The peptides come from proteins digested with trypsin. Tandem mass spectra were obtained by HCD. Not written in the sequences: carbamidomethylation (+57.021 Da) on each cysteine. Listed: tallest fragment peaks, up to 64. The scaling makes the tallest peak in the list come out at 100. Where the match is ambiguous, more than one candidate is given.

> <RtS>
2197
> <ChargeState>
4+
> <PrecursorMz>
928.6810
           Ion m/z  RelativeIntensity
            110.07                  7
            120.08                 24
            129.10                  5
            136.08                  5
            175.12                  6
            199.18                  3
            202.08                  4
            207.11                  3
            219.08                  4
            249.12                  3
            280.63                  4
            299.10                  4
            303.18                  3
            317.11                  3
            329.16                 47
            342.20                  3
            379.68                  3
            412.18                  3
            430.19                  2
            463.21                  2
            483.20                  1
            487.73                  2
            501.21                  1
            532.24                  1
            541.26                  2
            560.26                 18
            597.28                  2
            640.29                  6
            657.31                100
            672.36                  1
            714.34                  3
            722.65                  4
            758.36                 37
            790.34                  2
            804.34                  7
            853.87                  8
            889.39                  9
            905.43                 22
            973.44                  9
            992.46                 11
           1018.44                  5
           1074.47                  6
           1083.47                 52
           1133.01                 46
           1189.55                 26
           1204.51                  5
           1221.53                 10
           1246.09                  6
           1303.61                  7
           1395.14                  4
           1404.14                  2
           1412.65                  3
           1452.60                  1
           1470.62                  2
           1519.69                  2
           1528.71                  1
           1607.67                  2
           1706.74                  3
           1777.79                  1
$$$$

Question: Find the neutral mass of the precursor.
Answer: Taking the proton mass 1.00728 off the m/z and then multiplying by 4 gives 3710.695 Da.

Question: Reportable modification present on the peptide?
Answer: No modifications to list.

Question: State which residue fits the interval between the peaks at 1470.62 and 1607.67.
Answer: Difference 137.05, in line with histidine (H) (residue mass 137.06).

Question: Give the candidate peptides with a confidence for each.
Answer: MSFSSNLNHYGMTHVASVSDVLLDNSFTPPCQR
Confidence: 0.99

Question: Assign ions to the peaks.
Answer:
y1 +R: 175.12
y2 +Q: 303.18
y3 +C: 463.21
y4 +P: 560.26
y4++: 280.63
y5 +P: 657.31
y5++: 329.16
y6 +T: 758.36
y6++: 379.68
y7 +F: 905.43
y8 +S: 992.46
y10 +DN: 1221.53
b2 +MS: 219.08
b9: 1018.44
b13: 1470.62
b14 +H: 1607.67
b14++: 804.34
b15 +V: 1706.74
b15++: 853.87
b16 +A: 1777.79
b16++: 889.39
b20++: 1083.47
b20+++: 722.65
b21++ +V: 1133.01
b22++ +L: 1189.55
b23++ +L: 1246.09
b24++ +D: 1303.61
b26++ +NS: 1404.14
y5-NH3: 640.29
y8-H2O++: 487.73
y10-NH3: 1204.51
b9-NH3++: 501.21
b13-H2O: 1452.60
b18-H2O++: 973.44
b20-H2O++: 1074.47
b26-H2O++: 1395.14
b28-NH3++: 1519.69
internal SN: 202.08
internal FT: 249.12
internal DNS-H2O: 299.10
internal DNS: 317.11
internal LLD: 342.20
internal LDNS: 430.19
internal PPCQ: 483.20
immonium H: 110.07
immonium F: 120.08
immonium Y: 136.08

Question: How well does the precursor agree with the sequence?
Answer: The computed m/z is 928.6802; the error is therefore +0.9 ppm.

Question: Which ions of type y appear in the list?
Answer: y1, y2, y3, y4, y5, y6, y7, y8 and y10.

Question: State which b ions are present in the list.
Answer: b2, b9, b13, b14, b15, b16, b20, b21, b22, b23, b24 and b26.

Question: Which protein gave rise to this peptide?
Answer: Acetyl-CoA carboxylase 1 (ACACA, Q13085), residues 1200 to 1232.